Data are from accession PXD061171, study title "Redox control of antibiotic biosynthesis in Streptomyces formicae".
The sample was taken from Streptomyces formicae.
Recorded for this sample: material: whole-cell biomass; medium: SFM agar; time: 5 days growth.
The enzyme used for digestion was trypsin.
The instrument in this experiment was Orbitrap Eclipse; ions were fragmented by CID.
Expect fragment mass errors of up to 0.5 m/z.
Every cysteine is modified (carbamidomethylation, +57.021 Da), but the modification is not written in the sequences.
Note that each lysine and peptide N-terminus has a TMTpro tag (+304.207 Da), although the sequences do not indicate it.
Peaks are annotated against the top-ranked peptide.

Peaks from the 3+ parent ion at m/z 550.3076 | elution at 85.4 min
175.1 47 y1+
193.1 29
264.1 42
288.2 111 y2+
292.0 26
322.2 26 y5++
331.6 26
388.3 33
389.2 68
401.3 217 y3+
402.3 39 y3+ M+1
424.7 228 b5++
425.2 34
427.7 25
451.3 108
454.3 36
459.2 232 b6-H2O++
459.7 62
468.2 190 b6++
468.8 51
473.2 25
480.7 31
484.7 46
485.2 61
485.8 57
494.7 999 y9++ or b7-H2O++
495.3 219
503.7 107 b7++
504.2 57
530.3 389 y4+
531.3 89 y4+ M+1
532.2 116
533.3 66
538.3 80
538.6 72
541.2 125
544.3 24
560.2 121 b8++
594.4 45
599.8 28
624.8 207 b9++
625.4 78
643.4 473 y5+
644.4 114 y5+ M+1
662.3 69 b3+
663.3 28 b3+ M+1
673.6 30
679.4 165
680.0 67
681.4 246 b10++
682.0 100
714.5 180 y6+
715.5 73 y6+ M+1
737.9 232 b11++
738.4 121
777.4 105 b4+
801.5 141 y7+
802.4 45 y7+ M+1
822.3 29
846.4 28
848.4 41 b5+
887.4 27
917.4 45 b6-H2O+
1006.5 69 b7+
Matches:
#1 DLEDASALEILR	99%
Precursor error: +0.3 ppm
Share of listed intensity explained: 69%
Cleavages seen: 9 of 11
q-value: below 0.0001
From protein: Adenosine 5'-phosphosulfate reductase (cysH, A0A291QIT5)
Protein positions: 25-36
Species: Streptomyces formicae
Neutral mass: 1647.901 Da